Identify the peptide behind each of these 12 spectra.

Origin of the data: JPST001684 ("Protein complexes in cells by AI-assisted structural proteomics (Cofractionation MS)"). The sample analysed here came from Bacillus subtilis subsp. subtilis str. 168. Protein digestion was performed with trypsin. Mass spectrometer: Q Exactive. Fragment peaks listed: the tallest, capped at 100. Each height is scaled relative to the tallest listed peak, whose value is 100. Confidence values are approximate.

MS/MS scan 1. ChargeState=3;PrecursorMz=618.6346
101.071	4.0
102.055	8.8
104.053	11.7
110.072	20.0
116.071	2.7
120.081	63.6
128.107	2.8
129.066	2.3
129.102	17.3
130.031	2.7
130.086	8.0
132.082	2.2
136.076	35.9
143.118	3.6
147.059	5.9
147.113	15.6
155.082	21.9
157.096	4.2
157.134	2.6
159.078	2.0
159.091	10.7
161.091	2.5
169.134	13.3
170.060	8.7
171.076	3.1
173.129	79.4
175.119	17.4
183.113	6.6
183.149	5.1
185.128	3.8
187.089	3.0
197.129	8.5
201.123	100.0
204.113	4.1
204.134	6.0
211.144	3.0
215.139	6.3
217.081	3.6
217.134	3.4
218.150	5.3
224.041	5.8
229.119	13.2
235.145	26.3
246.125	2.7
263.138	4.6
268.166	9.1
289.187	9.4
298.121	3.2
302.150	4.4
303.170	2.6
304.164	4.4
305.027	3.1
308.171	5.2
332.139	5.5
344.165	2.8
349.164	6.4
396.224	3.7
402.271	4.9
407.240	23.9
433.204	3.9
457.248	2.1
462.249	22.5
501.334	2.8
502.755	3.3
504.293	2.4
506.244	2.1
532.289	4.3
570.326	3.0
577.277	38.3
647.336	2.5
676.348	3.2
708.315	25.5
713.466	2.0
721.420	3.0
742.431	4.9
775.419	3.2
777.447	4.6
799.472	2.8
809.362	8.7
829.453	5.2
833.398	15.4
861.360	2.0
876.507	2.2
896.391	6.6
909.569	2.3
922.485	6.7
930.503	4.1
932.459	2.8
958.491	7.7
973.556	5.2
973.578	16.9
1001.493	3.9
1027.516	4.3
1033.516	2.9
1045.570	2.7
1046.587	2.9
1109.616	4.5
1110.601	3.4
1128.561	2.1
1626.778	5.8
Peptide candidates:
1) DLFRPLSESTMDLC[+71.0371]R [probable, 90%]
Organism: Bacillus subtilis
Marked peaks:
175.119 → y1+
349.164 → y2+
462.249 → y3+
577.277 → y4+
708.315 → y5+
809.362 → y6+
896.391 → y7+
229.119 → b2+
532.289 → b4+
742.431 → b6+
829.453 → b7+
958.491 → b8+
332.139 → y2-NH3+
1027.516 → b9-H2O+
1128.561 → b10-H2O+
201.123 → a2+
504.293 → a4+
930.503 → a8+
102.055 → E immonium
104.053 → M immonium
120.081 → F immonium

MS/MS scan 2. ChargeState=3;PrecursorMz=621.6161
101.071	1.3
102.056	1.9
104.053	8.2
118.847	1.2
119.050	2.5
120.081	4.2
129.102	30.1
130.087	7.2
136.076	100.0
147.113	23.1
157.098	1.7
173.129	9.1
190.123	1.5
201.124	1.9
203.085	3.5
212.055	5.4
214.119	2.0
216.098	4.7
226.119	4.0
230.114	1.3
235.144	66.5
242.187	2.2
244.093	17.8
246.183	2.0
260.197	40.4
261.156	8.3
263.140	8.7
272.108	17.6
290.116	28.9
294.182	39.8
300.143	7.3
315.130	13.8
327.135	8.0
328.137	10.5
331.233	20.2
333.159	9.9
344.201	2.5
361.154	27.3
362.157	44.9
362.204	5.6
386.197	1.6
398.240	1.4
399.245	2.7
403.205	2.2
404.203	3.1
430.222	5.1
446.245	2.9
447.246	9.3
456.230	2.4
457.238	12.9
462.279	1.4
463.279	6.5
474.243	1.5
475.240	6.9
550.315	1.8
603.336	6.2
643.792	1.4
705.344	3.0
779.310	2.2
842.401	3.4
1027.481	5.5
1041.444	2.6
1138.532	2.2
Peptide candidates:
1) YVNEAMQGQHDDITNK [secure, 99%]
Modifications: none; Calculated mass: 1861.8265 Da; Organism: Bacillus subtilis; Residues whose order the peaks leave open: Y1-V2, N3-A5, M6-Q7, G8-Q9, D11-I13
Marked peaks:
147.113 → y1+
261.156 → y2+
362.204 → y3+
705.344 → y6+
842.401 → y7+
1027.481 → y9+
643.792 → y11++
263.140 → b2+
129.102 → y1-H2O+
130.087 → y1-NH3+
235.144 → a2+
315.130 → int. NEA
101.071 → Q immonium
102.056 → E immonium
104.053 → M immonium
136.076 → Y immonium

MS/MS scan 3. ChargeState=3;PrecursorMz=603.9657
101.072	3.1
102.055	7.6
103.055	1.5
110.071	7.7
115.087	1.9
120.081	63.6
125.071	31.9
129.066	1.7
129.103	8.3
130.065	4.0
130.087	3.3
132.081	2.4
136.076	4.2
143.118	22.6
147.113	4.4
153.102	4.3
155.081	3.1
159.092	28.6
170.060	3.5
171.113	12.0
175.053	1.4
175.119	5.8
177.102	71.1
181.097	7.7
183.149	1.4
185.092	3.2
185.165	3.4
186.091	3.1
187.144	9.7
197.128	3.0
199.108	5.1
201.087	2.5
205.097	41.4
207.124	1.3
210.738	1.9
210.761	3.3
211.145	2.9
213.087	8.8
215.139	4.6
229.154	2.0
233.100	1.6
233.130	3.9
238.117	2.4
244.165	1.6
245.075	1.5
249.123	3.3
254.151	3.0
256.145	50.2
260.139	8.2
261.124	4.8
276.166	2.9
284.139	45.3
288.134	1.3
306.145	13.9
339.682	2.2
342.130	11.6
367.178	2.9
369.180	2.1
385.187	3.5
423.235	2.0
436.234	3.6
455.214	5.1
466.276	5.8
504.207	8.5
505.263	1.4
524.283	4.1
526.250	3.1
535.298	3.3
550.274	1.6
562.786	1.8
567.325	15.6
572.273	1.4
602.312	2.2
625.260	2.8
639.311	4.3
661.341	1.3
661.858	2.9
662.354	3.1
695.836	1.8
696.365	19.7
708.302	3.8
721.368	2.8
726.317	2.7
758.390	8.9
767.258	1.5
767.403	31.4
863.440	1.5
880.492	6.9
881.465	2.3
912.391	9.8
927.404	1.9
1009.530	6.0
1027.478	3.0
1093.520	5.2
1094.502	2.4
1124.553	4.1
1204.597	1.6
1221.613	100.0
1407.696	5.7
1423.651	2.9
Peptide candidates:
1) GFTPWPDELAETYRK [secure, 99%]
Modifications: none; Calculated mass: 1808.8733 Da; Organism: Bacillus subtilis; Residues whose order the peaks leave open: G1-F2, Y13-R14
Marked peaks:
147.113 → y1+
466.276 → y3+
567.325 → y4+
696.365 → y5+
767.403 → y6+
880.492 → y7+
1009.530 → y8+
505.263 → y8++
1124.553 → y9+
562.786 → y9++
1221.613 → y10+
1407.696 → y11+
205.097 → b2+
306.145 → b3+
129.103 → y1-H2O+
130.087 → y1-NH3+
339.682 → y5-H2O++
1204.597 → y10-NH3+
602.312 → y10-H2O++
695.836 → y11-NH3++
288.134 → b3-H2O+
385.187 → b4-H2O+
912.391 → b8-H2O+
177.102 → a2+
171.113 → int. TP-CO
181.097 → int. TP-H2O
185.092 → int. PD-CO
199.108 → int. TP
201.087 → int. AE
213.087 → int. PD
245.075 → int. DE
249.123 → int. FT
256.145 → int. PW-CO
284.139 → int. PW
342.130 → int. PDE
455.214 → int. PDEL
526.250 → int. PDELA
625.260 → int. PWPDE
102.055 → E immonium
120.081 → F immonium
136.076 → Y immonium
159.092 → W immonium

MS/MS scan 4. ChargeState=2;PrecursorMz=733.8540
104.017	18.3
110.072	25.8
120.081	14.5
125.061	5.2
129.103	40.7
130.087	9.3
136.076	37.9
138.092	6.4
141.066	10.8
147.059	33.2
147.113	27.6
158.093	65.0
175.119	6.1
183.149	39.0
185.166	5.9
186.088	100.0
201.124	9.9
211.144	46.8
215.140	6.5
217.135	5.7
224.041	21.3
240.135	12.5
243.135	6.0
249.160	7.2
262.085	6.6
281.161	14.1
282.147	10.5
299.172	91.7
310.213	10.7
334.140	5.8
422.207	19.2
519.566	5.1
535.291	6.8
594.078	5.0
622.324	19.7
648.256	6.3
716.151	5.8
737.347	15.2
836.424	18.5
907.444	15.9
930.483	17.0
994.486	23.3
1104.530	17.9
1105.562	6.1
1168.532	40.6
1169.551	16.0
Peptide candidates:
1) NAIC[+71.0371]SAVDSLM[+15.9949]QK [probable, 90%]
Organism: Bacillus subtilis
Marked peaks:
147.113 → y1+
422.207 → y3+
535.291 → y4+
622.324 → y5+
737.347 → y6+
836.424 → y7+
994.486 → y9+
1168.532 → y10+
186.088 → b2+
299.172 → b3+
129.103 → y1-H2O+
130.087 → y1-NH3+
1104.530 → y10-CH4SO+
281.161 → b3-H2O+
282.147 → b3-NH3+
158.093 → a2+
201.124 → int. SL
262.085 → int. C[+71.0371]S

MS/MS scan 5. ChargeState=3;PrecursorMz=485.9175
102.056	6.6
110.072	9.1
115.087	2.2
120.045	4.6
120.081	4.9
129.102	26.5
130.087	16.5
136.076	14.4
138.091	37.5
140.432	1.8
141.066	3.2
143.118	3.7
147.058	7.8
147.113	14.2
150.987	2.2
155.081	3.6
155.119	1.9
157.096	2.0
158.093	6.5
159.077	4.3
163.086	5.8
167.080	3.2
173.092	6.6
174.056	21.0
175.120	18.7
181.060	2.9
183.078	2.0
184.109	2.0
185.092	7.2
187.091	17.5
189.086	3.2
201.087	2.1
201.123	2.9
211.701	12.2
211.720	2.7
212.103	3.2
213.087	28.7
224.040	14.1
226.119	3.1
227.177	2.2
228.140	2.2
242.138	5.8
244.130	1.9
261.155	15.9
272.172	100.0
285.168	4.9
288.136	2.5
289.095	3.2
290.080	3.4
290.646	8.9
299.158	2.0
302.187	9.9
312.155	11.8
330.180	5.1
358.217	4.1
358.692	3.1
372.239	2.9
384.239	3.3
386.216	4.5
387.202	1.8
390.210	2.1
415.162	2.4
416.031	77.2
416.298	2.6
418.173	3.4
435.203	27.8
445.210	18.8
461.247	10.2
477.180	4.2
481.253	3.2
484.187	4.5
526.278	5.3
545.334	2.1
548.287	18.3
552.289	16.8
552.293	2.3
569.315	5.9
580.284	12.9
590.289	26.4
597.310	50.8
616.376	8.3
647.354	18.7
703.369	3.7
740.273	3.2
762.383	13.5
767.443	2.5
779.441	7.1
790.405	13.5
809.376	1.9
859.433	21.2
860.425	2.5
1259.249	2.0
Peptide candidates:
1) AGRTPNPDVLC[+71.0371]NK [probable, 90%]
Organism: Bacillus subtilis
Marked peaks:
147.113 → y1+
261.155 → y2+
435.203 → y3+
548.287 → y4+
647.354 → y5+
762.383 → y6+
859.433 → y7+
285.168 → b3+
386.216 → b4+
242.138 → b5++
597.310 → b6+
299.158 → b6++
129.102 → y1-H2O+
130.087 → y1-NH3+
244.130 → y2-NH3+
418.173 → y3-NH3+
580.284 → b6-NH3+
290.646 → b6-NH3++
358.217 → a4+
569.315 → a6+
312.155 → int. PDV

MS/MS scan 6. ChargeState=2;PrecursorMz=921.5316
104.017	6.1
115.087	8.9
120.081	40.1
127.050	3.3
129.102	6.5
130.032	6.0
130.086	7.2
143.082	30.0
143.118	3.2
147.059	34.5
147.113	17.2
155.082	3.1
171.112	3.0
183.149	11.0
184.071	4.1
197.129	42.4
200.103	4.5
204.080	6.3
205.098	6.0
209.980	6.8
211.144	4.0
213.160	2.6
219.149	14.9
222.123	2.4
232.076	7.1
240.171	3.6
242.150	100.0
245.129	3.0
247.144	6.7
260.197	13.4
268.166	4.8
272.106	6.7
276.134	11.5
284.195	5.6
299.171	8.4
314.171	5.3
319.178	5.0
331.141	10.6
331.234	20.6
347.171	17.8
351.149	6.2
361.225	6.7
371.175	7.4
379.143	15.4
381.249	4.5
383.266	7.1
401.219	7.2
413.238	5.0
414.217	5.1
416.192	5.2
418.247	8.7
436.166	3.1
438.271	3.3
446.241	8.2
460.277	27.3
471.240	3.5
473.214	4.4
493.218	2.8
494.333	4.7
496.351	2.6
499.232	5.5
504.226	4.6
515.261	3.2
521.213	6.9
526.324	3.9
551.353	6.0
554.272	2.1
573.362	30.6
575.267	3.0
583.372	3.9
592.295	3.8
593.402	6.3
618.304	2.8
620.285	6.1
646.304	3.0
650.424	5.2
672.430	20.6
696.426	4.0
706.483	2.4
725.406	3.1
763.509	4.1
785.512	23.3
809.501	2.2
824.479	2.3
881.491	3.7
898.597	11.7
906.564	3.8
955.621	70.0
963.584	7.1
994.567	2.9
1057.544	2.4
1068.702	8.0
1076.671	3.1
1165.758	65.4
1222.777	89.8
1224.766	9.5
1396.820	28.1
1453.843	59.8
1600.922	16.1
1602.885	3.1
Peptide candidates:
1) AAVFGC[+71.0371]GPIGLLVIEALK [probable, 90%]
Organism: Bacillus subtilis
Marked peaks:
147.113 → y1+
260.197 → y2+
331.234 → y3+
460.277 → y4+
573.362 → y5+
672.430 → y6+
785.512 → y7+
898.597 → y8+
955.621 → y9+
1068.702 → y10+
1165.758 → y11+
1222.777 → y12+
1396.820 → y13+
1453.843 → y14+
1600.922 → y15+
143.082 → b2+
242.150 → b3+
446.241 → b5+
620.285 → b6+
1057.544 → b11+
129.102 → y1-H2O+
130.086 → y1-NH3+
115.087 → a2+
418.247 → a5+
592.295 → a6+
143.118 → int. AV-CO
155.082 → int. GP
171.112 → int. AV
183.149 → int. PI-CO
204.080 → int. GC[+71.0371]-CO
205.098 → int. FG
211.144 → int. PI
213.160 → int. LV
219.149 → int. VF-CO
232.076 → int. GC[+71.0371]
247.144 → int. VF
268.166 → int. GPI
284.195 → int. IGL
314.171 → int. IEA
379.143 → int. FGC[+71.0371]
381.249 → int. PIGL
383.266 → int. GLLV
413.238 → int. VIEA
436.166 → int. FGC[+71.0371]G
494.333 → int. PIGLL
593.402 → int. PIGLLV
120.081 → F immonium

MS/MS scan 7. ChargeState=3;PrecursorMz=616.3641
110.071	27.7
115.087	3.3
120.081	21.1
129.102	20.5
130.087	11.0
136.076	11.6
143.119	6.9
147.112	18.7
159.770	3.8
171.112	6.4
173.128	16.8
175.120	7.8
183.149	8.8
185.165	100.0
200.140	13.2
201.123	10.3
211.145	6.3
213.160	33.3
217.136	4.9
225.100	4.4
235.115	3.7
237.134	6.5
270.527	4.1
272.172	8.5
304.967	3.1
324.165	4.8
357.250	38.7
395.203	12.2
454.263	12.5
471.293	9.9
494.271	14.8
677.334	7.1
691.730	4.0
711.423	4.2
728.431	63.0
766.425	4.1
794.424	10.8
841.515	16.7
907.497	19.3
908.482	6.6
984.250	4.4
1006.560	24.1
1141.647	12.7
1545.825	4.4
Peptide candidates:
1) IVAVSHVSNVLGTVNPIK [probable, 90%]
Modifications: none; Calculated mass: 1846.0676 Da; Organism: Bacillus subtilis; Residues whose order the peaks leave open: I1-V2, A3-V7, S8-N9, G12-V14, P16-I17
Marked peaks:
147.112 → y1+
357.250 → y3+
471.293 → y4+
728.431 → y7+
841.515 → y8+
1141.647 → y11+
213.160 → b2+
907.497 → b9+
1006.560 → b10+
129.102 → y1-H2O+
130.087 → y1-NH3+
454.263 → y4-NH3+
185.165 → a2+
143.119 → int. VA-CO
171.112 → int. VA
173.128 → int. TV-CO
183.149 → int. PI-CO
201.123 → int. TV
211.145 → int. PI
225.100 → int. SH
237.134 → int. HV
324.165 → int. VSH
395.203 → int. AVSH
110.071 → H immonium

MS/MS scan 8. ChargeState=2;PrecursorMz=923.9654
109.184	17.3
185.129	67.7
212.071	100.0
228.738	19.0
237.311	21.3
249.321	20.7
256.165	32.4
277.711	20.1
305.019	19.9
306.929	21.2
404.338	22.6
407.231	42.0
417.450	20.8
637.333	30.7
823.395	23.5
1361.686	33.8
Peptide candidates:
1) LAAETPDQVVWTEPYK [probable, 90%]
Modifications: none; Calculated mass: 1845.9149 Da; Organism: Bacillus subtilis; Residues whose order the peaks leave open: L1-A2, E4-T5, P6-V10, W11-E13, P14-K16
Marked peaks:
407.231 → y3+
823.395 → y6+
1361.686 → y11+
185.129 → b2+
256.165 → b3+

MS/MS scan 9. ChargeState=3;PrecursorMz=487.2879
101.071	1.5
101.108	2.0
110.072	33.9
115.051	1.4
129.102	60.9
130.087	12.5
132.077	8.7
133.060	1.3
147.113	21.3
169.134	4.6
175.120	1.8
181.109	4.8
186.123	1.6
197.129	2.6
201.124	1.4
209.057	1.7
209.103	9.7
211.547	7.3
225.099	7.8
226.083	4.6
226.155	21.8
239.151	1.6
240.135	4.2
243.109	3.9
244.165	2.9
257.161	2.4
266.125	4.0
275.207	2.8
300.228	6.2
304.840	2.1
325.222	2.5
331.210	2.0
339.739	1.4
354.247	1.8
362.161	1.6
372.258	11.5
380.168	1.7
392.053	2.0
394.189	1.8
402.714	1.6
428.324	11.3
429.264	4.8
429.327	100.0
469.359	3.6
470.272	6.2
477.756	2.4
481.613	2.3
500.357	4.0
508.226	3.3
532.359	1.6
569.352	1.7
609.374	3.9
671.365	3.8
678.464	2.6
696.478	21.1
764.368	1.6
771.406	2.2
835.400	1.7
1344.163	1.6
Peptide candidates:
1) NQHQQKPVKPKK [secure, 99%]
Modifications: none; Calculated mass: 1458.8419 Da; Organism: Bacillus subtilis; Residues whose order the peaks leave open: N1-Q2, Q5-K6, P7-V8
Marked peaks:
147.113 → y1+
275.207 → y2+
372.258 → y3+
500.357 → y4+
696.478 → y6+
609.374 → y10++
243.109 → b2+
380.168 → b3+
508.226 → b4+
764.368 → b6+
129.102 → y1-H2O+
130.087 → y1-NH3+
354.247 → y3-H2O+
225.099 → b2-H2O+
226.083 → b2-NH3+
362.161 → b3-H2O+
481.613 → precursor-NH3+++
325.222 → int. KPV
101.071 → Q immonium
101.108 → K immonium
110.072 → H immonium

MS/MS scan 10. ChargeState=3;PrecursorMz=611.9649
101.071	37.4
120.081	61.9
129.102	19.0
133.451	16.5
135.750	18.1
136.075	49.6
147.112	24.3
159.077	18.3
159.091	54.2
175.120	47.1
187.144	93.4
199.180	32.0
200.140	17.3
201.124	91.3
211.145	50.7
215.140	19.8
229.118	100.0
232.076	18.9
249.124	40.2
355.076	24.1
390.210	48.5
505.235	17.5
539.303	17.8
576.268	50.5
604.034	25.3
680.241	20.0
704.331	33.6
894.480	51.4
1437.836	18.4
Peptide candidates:
1) TIWIDC[+71.0371]DVIQADGGTR [probable, 90%]
Organism: Bacillus subtilis
Marked peaks:
175.120 → y1+
390.210 → y4+
505.235 → y5+
576.268 → y6+
704.331 → y7+
215.140 → b2+
187.144 → a2+
101.071 → Q immonium
159.091 → W immonium

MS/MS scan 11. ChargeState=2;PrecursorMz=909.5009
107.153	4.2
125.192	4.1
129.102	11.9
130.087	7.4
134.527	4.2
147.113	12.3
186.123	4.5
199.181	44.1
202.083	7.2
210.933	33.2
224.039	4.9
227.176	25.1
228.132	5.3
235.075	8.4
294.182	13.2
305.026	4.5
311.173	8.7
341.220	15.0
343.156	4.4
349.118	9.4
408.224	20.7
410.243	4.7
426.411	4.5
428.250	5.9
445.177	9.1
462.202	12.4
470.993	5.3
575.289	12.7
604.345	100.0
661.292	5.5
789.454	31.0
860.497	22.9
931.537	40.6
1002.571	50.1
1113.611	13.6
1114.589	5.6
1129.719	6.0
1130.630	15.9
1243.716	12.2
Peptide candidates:
1) IINSM[Oxidation]LQAAAGKPVNFK [secure, 99%]
Modifications: oxidation on M5; Calculated mass: 1816.9869 Da; Organism: Bacillus subtilis; Residues whose order the peaks leave open: G11-K12, P13-V14
Marked peaks:
147.113 → y1+
294.182 → y2+
408.224 → y3+
604.345 → y5+
789.454 → y7+
860.497 → y8+
931.537 → y9+
1002.571 → y10+
1130.630 → y11+
1243.716 → y12+
227.176 → b2+
341.220 → b3+
428.250 → b4+
575.289 → b5+
129.102 → y1-H2O+
130.087 → y1-NH3+
1113.611 → y11-NH3+
410.243 → b4-H2O+
199.181 → a2+
186.123 → int. GK
202.083 → int. NS
228.132 → int. IN
235.075 → int. SM[Oxidation]
311.173 → int. PVN
349.118 → int. NSM[Oxidation]
462.202 → int. INSM[Oxidation]

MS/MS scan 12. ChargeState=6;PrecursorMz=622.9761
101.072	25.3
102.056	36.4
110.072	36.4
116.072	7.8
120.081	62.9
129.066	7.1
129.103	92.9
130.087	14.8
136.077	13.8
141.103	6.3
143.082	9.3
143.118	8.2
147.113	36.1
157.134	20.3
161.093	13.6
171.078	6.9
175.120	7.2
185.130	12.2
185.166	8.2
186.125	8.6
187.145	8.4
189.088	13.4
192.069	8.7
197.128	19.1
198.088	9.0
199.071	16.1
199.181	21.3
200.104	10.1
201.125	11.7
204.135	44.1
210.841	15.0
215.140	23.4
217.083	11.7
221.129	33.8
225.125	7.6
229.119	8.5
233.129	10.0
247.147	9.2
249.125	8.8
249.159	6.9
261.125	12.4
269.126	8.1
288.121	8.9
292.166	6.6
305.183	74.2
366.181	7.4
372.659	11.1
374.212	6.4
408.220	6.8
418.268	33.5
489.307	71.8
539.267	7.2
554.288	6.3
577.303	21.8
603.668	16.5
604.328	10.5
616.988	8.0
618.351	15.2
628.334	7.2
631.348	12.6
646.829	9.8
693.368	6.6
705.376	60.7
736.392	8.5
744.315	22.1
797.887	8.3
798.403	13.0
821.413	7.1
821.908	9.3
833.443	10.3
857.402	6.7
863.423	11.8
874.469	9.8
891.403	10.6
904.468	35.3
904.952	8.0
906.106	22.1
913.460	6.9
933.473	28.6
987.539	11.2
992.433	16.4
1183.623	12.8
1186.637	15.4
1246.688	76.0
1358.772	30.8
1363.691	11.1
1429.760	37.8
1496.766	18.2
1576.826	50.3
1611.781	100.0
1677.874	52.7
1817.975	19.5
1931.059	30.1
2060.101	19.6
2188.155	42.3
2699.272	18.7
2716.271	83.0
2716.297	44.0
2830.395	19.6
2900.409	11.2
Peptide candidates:
1) KYLGDQIDIHAGGQDLTFPHHENEIAQSEALTGK [secure, 99%]
Modifications: none; Calculated mass: 3731.8180 Da; Organism: Bacillus subtilis; Residues whose order the peaks leave open: K1-Y2, L3-D5, Q6-D8, I9-H10, A11-Q14, L16-T17, F18-E24
Marked peaks:
147.113 → y1+
204.135 → y2+
305.183 → y3+
418.268 → y4+
489.307 → y5+
618.351 → y6+
705.376 → y7+
833.443 → y8+
904.468 → y9+
292.166 → b2+
577.303 → b5+
933.473 → b8+
1183.623 → b10+
1496.766 → b14+
1611.781 → b15+
913.460 → b17++
2716.271 → b24+
906.106 → b24+++
2900.409 → b26+
129.103 → y1-H2O+
130.087 → y1-NH3+
186.125 → y2-H2O+
201.125 → y4-NH3++
408.220 → y8-H2O++
797.887 → b15-NH3++
904.952 → b17-NH3++
2699.272 → b24-NH3+
129.066 → int. AG
157.134 → int. IA-CO
185.130 → int. IA
187.145 → int. LT-CO
189.088 → int. SE-CO
197.128 → int. LT-H2O
199.071 → int. SE-H2O
200.104 → int. AQ
215.140 → int. LT
217.083 → int. SE
221.129 → int. TF-CO
229.119 → int. ID
249.125 → int. TF
288.121 → int. SEA
366.181 → int. DIH
101.072 → Q immonium
102.056 → E immonium
110.072 → H immonium
120.081 → F immonium
136.077 → Y immonium